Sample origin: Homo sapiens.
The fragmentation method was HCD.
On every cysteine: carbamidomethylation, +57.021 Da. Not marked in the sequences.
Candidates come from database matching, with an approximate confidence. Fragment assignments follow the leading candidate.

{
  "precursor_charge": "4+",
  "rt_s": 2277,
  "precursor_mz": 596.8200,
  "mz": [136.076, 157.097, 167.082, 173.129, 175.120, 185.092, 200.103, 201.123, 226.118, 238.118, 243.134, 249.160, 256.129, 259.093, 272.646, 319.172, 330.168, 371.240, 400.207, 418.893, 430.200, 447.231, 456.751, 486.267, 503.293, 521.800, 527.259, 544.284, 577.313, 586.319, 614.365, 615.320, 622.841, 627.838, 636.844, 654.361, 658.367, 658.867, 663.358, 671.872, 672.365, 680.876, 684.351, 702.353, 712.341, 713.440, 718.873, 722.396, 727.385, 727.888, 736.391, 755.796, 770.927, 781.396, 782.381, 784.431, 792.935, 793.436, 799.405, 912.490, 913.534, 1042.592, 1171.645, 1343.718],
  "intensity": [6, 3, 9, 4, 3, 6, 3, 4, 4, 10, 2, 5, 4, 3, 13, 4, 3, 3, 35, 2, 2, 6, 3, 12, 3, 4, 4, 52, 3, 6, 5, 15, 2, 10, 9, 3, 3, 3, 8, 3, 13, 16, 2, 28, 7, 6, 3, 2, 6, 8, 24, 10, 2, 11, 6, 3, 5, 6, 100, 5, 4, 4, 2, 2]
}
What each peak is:
175.120	y1
319.172	y3
447.231	y4
544.284	y5
272.646	y5++
615.320	y6
702.353	y7
799.405	y8
400.207	y8++
912.490	y9
456.751	y9++
371.240	b3
486.267	b4
614.365	b5
1042.592	b9
521.800	b9++
586.319	b10++
636.844	b11++
1343.718	b12
672.365	b12++
736.391	b13++
792.935	b14++
430.200	y4-NH3
527.259	y5-NH3
781.396	y8-H2O
782.381	y8-NH3
577.313	b10-H2O++
627.838	b11-H2O++
663.358	b12-H2O++
727.385	b13-H2O++
157.097	internal-PS-CO
167.082	internal-PS-H2O
173.129	internal-SL-CO
185.092	internal-PS
200.103	internal-AQ
201.123	internal-SL
226.118	internal-PQ
238.118	internal-PSA-H2O
243.134	internal-LE
256.129	internal-PSA
259.093	internal-EE
330.168	internal-TLD
727.888	b13-H2O++ isotope
793.436	b14++ isotope
Top hit: RTLDKVSLEETAQLPSAPQGSR isolated at M+1
Match confidence: 90%
Elemental formula: C100H171N31O36; Matched intensity: 84%; Protein match: Partner of Y14 and mago (PYM1, Q9BRP8); Organism: Homo sapiens; Precursor neutral mass: 2383.251 Da (M+1 peak); Stretches of unproven order: R1-L3, V6-E9, G20-S21